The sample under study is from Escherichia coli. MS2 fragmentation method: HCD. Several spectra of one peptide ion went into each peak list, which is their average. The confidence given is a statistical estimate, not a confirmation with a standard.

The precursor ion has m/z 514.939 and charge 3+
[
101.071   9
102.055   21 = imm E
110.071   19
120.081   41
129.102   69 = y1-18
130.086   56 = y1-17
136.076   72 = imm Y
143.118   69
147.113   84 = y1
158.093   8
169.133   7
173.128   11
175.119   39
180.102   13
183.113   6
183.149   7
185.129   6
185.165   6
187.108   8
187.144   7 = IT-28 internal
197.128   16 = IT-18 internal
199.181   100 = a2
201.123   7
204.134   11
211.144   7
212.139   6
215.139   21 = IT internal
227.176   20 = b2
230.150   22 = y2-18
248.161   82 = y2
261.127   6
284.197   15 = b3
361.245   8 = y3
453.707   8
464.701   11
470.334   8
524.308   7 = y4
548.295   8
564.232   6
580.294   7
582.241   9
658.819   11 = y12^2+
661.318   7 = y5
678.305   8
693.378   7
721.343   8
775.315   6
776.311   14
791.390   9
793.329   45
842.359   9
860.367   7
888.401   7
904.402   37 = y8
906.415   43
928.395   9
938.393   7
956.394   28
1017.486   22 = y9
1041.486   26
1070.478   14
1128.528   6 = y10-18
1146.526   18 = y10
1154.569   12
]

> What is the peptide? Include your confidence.
ILGLEIGADDYITK plus a sodium ion in place of a proton (+21.982 Da), site not determined
Match confidence: very strong, 99%
Alternative assignments: n/a

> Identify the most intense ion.
Ion: a2. m/z: 199.181. Corresponds to the first 2 residues (IL), charge 1+, minus CO.

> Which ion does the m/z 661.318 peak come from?
For m/z 661.318, the assignment is y5: the last 5 residues (DYITK), charge 1+.